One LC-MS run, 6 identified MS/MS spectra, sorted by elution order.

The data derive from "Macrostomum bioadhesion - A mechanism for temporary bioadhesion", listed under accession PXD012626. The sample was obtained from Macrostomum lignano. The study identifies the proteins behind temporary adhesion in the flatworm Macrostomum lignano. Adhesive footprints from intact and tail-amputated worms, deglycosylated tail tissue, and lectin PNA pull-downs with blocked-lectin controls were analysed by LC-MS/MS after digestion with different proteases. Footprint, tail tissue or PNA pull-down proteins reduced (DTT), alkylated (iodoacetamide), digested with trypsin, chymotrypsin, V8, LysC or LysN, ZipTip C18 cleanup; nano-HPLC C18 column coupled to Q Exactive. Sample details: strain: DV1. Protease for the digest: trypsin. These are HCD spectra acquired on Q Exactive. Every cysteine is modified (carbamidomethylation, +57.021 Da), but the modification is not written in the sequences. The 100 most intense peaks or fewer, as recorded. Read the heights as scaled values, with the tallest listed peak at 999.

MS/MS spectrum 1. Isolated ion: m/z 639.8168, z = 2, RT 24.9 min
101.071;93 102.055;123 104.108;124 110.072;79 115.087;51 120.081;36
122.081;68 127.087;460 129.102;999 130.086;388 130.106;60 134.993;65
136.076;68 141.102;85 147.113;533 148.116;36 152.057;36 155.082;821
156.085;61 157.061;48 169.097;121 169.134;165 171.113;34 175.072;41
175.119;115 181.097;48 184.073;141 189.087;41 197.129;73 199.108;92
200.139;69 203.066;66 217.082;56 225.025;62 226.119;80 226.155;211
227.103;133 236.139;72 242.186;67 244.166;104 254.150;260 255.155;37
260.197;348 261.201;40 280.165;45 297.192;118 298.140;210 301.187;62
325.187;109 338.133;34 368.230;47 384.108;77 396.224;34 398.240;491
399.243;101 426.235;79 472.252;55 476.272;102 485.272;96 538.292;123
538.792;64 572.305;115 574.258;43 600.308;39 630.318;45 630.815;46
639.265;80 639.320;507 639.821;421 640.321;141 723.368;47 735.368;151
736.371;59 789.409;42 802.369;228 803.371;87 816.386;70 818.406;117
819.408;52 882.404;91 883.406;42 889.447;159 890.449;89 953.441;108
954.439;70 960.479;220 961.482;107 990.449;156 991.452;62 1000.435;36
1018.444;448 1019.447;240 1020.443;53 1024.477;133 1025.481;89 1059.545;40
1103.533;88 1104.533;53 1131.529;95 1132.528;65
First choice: GPVAAM(ox)YSSPGPK with an M+1 precursor (confidence 0.99)
Modifications: oxidation on M6; Calculated mass: 1276.6122 Da; Matched intensity: 52%
What each peak is: y1 at 147.113; y2 at 244.166; y3 at 301.187; y4 at 398.240; y5 at 485.272; y6 at 572.305; y7 at 735.368; y8 at 882.404; y9 at 953.441; y10 at 1024.477; b2 at 155.082; b3 at 254.150; b4 at 325.187; b5 at 396.224; y1-H2O at 129.102; y1-NH3 at 130.086; y8-CH4SO at 818.406; y9-CH4SO at 889.447; y10-CH4SO at 960.479; y11-CH4SO at 1059.545; b3-H2O at 236.139; b9-CH4SO at 816.386; a2 at 127.087; a3 at 226.155; a4 at 297.192; a5 at 368.230; internal YSS at 338.133; Y immonium at 136.076; y1-H2O isotope at 130.106; y1 isotope at 148.116; b2 isotope at 156.085; b3 isotope at 255.155; y4 isotope at 399.243; y7 isotope at 736.371; y8-CH4SO isotope at 819.408; y8 isotope at 883.406; y9-CH4SO isotope at 890.449; y9 isotope at 954.439; y10-CH4SO isotope at 961.482; y10 isotope at 1025.481

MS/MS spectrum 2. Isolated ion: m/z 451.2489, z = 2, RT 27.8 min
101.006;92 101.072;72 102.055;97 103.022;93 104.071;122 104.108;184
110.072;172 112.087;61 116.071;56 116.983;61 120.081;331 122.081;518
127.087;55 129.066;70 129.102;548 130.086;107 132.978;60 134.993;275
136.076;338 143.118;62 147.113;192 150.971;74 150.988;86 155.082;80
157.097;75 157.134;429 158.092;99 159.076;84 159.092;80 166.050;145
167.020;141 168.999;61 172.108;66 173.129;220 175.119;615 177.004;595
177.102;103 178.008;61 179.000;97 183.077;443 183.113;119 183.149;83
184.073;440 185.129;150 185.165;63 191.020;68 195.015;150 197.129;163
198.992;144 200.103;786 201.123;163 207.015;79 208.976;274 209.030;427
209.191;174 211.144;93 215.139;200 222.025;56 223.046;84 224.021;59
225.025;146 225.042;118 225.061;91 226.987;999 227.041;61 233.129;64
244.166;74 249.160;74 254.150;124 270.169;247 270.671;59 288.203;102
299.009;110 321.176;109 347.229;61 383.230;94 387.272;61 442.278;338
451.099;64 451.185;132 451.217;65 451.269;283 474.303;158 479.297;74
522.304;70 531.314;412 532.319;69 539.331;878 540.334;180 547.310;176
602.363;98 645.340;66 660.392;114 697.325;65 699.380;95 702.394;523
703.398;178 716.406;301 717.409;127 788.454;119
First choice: AQYPPLGR (confidence 0.90)
Modifications: none; Calculated mass: 900.4818 Da; Matched intensity: 27%; Cleavage: one end was not made by the enzyme
What each peak is: y1 at 175.119; y4 at 442.278; y5 at 539.331; y5²⁺ at 270.169; y6 at 702.394; b2 at 200.103; y1-NH3 at 158.092; y5-NH3 at 522.304; b2-NH3 at 183.077; a2 at 172.108; Q immonium at 101.072; R-NH3 immonium at 112.087; Y immonium at 136.076; y5²⁺ isotope at 270.671; y5 isotope at 540.334; y6 isotope at 703.398

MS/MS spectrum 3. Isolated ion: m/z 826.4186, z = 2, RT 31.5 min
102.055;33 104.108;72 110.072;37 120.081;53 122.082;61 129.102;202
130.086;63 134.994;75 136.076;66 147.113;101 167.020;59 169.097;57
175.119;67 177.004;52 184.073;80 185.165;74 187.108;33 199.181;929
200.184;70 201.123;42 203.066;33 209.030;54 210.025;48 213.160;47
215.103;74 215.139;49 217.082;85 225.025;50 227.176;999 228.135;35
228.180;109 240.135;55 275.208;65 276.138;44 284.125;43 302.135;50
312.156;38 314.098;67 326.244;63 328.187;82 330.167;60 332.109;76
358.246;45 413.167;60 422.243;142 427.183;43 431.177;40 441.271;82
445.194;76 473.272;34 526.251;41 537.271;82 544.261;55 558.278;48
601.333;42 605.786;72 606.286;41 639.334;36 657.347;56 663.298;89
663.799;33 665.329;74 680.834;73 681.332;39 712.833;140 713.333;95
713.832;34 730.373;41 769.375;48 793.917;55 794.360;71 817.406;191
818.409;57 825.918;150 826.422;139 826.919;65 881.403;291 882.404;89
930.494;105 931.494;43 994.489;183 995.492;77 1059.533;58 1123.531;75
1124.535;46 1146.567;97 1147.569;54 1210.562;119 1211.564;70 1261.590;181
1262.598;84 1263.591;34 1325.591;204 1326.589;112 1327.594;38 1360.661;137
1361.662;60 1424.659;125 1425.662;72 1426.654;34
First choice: LLVDSELSEQDM(ox)KK with an M+1 precursor (confidence 0.99)
Modifications: oxidation on M12; Calculated mass: 1649.8182 Da; Matched intensity: 85%
What each peak is: y1 at 147.113; y2 at 275.208; y3 at 422.243; y4 at 537.271; y5 at 665.329; y7 at 881.403; y8 at 994.489; y9 at 1123.531; y10 at 1210.562; y10²⁺ at 605.786; y11 at 1325.591; y11²⁺ at 663.298; y12 at 1424.659; y12²⁺ at 712.833; y13²⁺ at 769.375; b2 at 227.176; b3 at 326.244; b4 at 441.271; b6 at 657.347; y1-H2O at 129.102; y1-NH3 at 130.086; y3-CH4SO at 358.246; y4-CH4SO at 473.272; y5-CH4SO at 601.333; y6-CH4SO at 730.373; y8-CH4SO at 930.494; y9-CH4SO at 1059.533; y10-CH4SO at 1146.567; y11-CH4SO at 1261.590; y12-CH4SO at 1360.661; y12-CH4SO²⁺ at 680.834; b6-H2O at 639.334; a2 at 199.181; precursor-CH4SO²⁺ at 793.917; precursor-NH3²⁺ at 817.406; precursor²⁺ at 825.918; internal LV-CO at 185.165; internal VD-CO at 187.108; internal LS at 201.123; internal DS at 203.066; internal LV at 213.160; internal VD at 215.103; internal SE at 217.082; internal M(ox)K at 276.138; internal VDS-H2O at 284.125; internal VDS at 302.135; internal SEL-H2O at 312.156; internal DSE-H2O at 314.098; internal LVD at 328.187; internal SEL at 330.167; internal DSE at 332.109; internal VDSE at 431.177; internal DSEL at 445.194; E immonium at 102.055; a2 isotope at 200.184; b2 isotope at 228.180; y10²⁺ isotope at 606.286; y11²⁺ isotope at 663.799; y12-CH4SO²⁺ isotope at 681.332; y12²⁺ isotope at 713.333; y12²⁺ 2nd isotope at 713.832; precursor²⁺ isotope at 826.422; precursor²⁺ 2nd isotope at 826.919; y7 isotope at 882.404; y8-CH4SO isotope at 931.494; y8 isotope at 995.492; y9 isotope at 1124.535; y10-CH4SO isotope at 1147.569; y10 isotope at 1211.564; y11-CH4SO isotope at 1262.598; y11-CH4SO 2nd isotope at 1263.591; y11 isotope at 1326.589; y11 2nd isotope at 1327.594; y12-CH4SO isotope at 1361.662; y12 isotope at 1425.662; y12 2nd isotope at 1426.654

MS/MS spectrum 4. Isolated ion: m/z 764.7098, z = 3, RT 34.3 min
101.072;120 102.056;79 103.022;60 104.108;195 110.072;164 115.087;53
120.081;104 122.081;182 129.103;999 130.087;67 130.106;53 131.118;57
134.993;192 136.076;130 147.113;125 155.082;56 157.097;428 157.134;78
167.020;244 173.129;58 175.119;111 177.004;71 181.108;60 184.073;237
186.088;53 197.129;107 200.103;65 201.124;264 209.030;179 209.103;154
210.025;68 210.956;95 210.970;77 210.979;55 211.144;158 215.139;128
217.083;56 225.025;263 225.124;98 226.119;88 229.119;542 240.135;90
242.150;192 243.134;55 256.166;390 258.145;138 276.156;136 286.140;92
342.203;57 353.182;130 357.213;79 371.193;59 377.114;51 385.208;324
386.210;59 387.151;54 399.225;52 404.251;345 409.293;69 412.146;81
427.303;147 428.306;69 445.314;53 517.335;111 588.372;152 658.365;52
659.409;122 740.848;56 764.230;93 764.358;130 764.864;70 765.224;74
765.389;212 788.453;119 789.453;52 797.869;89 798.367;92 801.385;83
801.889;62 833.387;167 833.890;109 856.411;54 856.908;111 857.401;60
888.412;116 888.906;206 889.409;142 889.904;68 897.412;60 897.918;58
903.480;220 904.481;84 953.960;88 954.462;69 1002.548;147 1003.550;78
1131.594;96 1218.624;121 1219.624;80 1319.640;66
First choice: GVVEIQANDM(ox)SEVDEAAIKEK with an M+1 precursor (confidence 0.99)
Modifications: oxidation on M10; Calculated mass: 2290.0999 Da; Matched intensity: 62%
What each peak is: y1 at 147.113; y2 at 276.156; y3 at 404.251; y4 at 517.335; y5 at 588.372; y6 at 659.409; y7 at 788.453; y8 at 903.480; y9 at 1002.548; y10 at 1131.594; y11 at 1218.624; y13²⁺ at 740.848; y14²⁺ at 797.869; y15²⁺ at 833.387; y16²⁺ at 897.412; y17²⁺ at 953.960; b2 at 157.097; b3 at 256.166; b4 at 385.208; y1-NH3 at 130.087; y2-H2O at 258.145; y15-CH4SO²⁺ at 801.385; y16-H2O²⁺ at 888.412; y16-NH3²⁺ at 888.906; a2 at 129.103; a4 at 357.213; internal AN at 186.088; internal QA at 200.103; internal VE-CO at 201.124; internal EI-CO at 215.139; internal SE at 217.083; internal EI-H2O at 225.124; internal VE at 229.119; internal IQ at 242.150; internal EI at 243.134; internal VEI at 342.203; internal EIQ-H2O at 353.182; internal EIQ at 371.193; internal NDM(ox) at 377.114; internal DEAA at 387.151; Q immonium at 101.072; E immonium at 102.056; a2 isotope at 130.106; b4 isotope at 386.210; y7 isotope at 789.453; y14²⁺ isotope at 798.367; y15-CH4SO²⁺ isotope at 801.889; y15²⁺ isotope at 833.890; y16-NH3²⁺ isotope at 889.409; y16-NH3²⁺ 2nd isotope at 889.904; y16²⁺ isotope at 897.918; y8 isotope at 904.481; y17²⁺ isotope at 954.462; y9 isotope at 1003.550; y11 isotope at 1219.624

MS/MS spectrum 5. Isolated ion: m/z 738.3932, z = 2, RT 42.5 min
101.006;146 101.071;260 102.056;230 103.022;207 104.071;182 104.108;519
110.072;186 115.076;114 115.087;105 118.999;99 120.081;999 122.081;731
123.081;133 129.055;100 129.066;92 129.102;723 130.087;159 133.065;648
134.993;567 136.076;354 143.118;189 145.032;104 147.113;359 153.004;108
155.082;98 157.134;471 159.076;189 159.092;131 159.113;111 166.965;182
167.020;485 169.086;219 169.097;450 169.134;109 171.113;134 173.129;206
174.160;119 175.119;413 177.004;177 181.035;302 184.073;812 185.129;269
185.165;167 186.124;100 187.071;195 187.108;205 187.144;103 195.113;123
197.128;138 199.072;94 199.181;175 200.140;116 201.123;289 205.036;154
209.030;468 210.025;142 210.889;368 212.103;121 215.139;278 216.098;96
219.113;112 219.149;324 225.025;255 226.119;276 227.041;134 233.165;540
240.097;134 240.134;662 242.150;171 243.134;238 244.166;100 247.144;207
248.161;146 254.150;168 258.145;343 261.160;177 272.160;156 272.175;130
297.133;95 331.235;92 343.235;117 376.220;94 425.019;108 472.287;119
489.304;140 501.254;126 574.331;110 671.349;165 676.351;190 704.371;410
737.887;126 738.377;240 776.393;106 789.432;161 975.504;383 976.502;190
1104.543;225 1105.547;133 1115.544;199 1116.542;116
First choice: VSALEGELTEDAIK with an M+1 precursor (confidence 0.90)
Modifications: none; Calculated mass: 1473.7563 Da; Matched intensity: 20%
What each peak is: y1 at 147.113; y3 at 331.235; y6 at 676.351; y7 at 789.432; y9 at 975.504; y10 at 1104.543; b2 at 187.108; b3 at 258.145; y1-H2O at 129.102; y1-NH3 at 130.087; b2-H2O at 169.097; b3-H2O at 240.134; a2 at 159.113; precursor²⁺ at 737.887; E immonium at 102.056; y9 isotope at 976.502; y10 isotope at 1105.547

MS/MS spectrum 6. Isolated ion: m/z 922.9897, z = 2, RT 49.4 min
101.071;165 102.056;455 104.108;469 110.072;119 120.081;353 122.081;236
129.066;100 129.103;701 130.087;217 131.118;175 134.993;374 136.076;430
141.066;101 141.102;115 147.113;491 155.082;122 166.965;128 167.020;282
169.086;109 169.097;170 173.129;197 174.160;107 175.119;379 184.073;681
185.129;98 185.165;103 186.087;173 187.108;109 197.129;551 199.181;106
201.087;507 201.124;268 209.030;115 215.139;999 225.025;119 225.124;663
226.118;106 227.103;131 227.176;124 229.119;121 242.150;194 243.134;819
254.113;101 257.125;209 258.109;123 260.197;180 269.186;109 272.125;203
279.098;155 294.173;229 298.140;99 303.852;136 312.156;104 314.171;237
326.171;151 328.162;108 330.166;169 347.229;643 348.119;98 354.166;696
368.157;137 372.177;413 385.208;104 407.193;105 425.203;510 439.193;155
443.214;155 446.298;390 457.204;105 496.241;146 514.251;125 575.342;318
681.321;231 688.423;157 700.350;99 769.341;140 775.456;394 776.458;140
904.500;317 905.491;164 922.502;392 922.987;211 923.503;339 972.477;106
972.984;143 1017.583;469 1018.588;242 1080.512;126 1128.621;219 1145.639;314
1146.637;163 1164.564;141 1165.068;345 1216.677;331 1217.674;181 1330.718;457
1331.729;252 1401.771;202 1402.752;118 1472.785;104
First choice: ELEAANAQLESLEVSIK with an M+1 precursor (confidence 0.99)
Modifications: none; Calculated mass: 1842.9575 Da; Matched intensity: 61%
What each peak is: y1 at 147.113; y2 at 260.197; y3 at 347.229; y4 at 446.298; y5 at 575.342; y6 at 688.423; y7 at 775.456; y8 at 904.500; y9 at 1017.583; y10 at 1145.639; y11 at 1216.677; y12 at 1330.718; y13 at 1401.771; y14 at 1472.785; b2 at 243.134; b3 at 372.177; b4 at 443.214; b5 at 514.251; y1-H2O at 129.103; y1-NH3 at 130.087; y10-NH3 at 1128.621; b2-H2O at 225.124; b3-H2O at 354.166; b4-H2O at 425.203; b5-H2O at 496.241; b7-H2O at 681.321; a1 at 102.056; a2 at 215.139; internal VS-H2O at 169.097; internal SL-CO at 173.129; internal AN at 186.087; internal VS at 187.108; internal EA at 201.087; internal SL at 201.124; internal EV at 229.119; internal QL at 242.150; internal EAA-H2O at 254.113; internal AAN at 257.125; internal EAA at 272.125; internal LES-H2O at 312.156; internal LEA at 314.171; internal AANA at 328.162; internal LES at 330.166; internal LEAA at 385.208; Q immonium at 101.071; y7 isotope at 776.458; y9 isotope at 1018.588; y10 isotope at 1146.637; y11 isotope at 1217.674; y12 isotope at 1331.729